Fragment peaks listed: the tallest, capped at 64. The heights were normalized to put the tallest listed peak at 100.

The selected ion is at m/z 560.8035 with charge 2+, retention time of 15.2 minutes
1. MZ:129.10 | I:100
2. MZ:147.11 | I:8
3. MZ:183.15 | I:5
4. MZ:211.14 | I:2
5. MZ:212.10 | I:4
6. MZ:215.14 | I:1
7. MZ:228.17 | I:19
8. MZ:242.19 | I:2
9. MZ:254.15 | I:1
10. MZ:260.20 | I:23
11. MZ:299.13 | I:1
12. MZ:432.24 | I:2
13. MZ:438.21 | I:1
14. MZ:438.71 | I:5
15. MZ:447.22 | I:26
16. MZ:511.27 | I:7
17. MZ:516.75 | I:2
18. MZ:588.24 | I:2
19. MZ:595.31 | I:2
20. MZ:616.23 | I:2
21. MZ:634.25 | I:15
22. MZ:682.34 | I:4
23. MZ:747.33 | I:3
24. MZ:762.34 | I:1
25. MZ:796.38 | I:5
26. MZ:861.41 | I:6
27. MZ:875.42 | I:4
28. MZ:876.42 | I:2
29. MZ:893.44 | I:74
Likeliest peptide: VKPNSYGDIK
Confidence: very strong
PTMs: none; Formula: C50H81N13O16; Calculated mass: 1119.5924 Da; Precursor mass error: +0.0 ppm; Cleavages seen: 8 of 9; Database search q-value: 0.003; Precursor neutral mass: 1119.592 Da; Specificity: one end was not made by the enzyme
Marked peaks: y(1)-H2O = 129.10, y(1) = 147.11, b(2)-NH3 = 211.14, PN internal = 212.10, b(2) = 228.17, y(2)-H2O = 242.19, y(2) = 260.20, PNS internal = 299.13, y(4) = 432.24, y(8)-H2O^2 = 438.21, y(8)-NH3^2 = 438.71, y(8)^2 = 447.22, y(9)^2 = 511.27, y(5) = 595.31, PNSYGD internal = 634.25, y(6) = 682.34, y(7) = 796.38, b(8) = 861.41, y(8)-H2O = 875.42, y(8)-NH3 = 876.42, y(8) = 893.44

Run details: Metaproteomic analysis of biological traces recovered from historical garments to identify proteins from humans, microbes and other organisms. Thirteen textile samples were analysed. Recorded for this sample: material: biological traces on historical clothing; extract: SDS-PAGE single band, trypsin digest. The protease here was trypsin. Mass spectrometer: Orbitrap Astral.